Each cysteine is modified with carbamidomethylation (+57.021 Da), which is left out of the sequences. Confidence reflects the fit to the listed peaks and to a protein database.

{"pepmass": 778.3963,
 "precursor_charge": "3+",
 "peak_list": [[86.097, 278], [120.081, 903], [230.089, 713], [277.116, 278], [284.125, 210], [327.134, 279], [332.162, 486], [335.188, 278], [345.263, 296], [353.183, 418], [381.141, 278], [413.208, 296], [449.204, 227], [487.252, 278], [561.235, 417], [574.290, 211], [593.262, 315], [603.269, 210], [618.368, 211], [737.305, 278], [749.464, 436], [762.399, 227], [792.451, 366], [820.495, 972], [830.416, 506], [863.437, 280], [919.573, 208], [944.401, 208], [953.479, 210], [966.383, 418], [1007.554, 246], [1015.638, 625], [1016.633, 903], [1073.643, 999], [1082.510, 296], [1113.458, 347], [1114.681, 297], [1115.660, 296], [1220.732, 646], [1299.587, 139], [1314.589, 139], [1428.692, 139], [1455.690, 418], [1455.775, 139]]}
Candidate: DNPAYFEEFFGPVAQIYVVK, 0.90
Mods: none
Formula: C113H157N23O31
Calculated monoisotopic mass: 2332.1416 Da
Precursor mass error: +10.9 ppm
Bond coverage: 9 of 19
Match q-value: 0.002
Residues the ladder does not order: D1-P3, A4-Y5, F6-E8, Q15-K20
Peak labels:
m/z 86.097: Imm-L/I
m/z 120.081: Imm-F
m/z 327.134: b3
m/z 332.162: PAY internal
m/z 381.141: b4-NH3
m/z 561.235: b5
m/z 749.464: y6
m/z 820.495: y7
m/z 919.573: y8
m/z 966.383: b8
m/z 1016.633: y9
m/z 1073.643: y10
m/z 1113.458: b9
m/z 1220.732: y11

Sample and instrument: The sample was sourced from Klebsiella pneumoniae. Experimental condition: extract: phosphopeptide enrichment. The proteins had been digested by trypsin. Measured on TripleTOF 5600.